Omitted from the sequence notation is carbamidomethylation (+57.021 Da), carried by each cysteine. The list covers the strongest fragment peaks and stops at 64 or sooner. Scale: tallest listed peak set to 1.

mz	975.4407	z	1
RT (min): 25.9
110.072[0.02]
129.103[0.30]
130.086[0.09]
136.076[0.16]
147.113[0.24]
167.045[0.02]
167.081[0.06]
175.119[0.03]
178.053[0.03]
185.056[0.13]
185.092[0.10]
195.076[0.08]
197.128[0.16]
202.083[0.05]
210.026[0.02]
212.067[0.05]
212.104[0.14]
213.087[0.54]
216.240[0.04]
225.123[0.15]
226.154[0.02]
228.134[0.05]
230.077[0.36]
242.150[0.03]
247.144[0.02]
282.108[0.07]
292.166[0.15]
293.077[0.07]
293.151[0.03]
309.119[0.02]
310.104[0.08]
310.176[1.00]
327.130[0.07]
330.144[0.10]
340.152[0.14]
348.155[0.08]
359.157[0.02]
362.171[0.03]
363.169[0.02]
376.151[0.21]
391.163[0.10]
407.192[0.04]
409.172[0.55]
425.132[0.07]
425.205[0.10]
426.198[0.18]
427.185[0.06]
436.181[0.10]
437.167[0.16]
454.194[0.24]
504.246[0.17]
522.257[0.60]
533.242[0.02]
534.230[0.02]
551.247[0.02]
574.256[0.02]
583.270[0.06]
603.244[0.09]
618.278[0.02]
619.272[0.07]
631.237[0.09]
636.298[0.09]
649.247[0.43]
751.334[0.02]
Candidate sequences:
  (-17.03)-QIDNPDYK, 99%
Molecular formula: C43H62N10O16
Theoretical neutral mass: 974.4345 Da
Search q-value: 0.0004
Residues the ladder does not order: Q1-I2
Fragment annotation: 310.176 y2; 522.257 y4; 213.087 int PD; 649.247 b6-NH3; 230.077 int DN; 129.103 y1-H2O; 454.194 b4; 147.113 y1; 376.151 int PDY; 426.198 a4; 504.246 y4-H2O; 197.128 a2; 437.167 b4-NH3; 136.076 imm Y; 292.166 y2-H2O; 225.123 b2; 340.152 b3; 212.104 int NP; 185.092 int PD-CO; 425.205 y3; 436.181 b4-H2O; 636.298 y5; 619.272 y5-NH3; 327.130 int DNP; 202.083 int DN-CO; 407.192 y3-H2O; 751.334 y6; 551.247 b5; 533.242 b5-H2O

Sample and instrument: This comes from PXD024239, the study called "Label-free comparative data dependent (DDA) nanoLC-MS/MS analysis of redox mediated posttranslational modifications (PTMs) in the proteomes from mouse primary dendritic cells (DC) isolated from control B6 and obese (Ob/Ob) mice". In terms of species, the sample is from Mus musculus. The peptides come from proteins digested with trypsin. Acquisition was done on Q Exactive HF.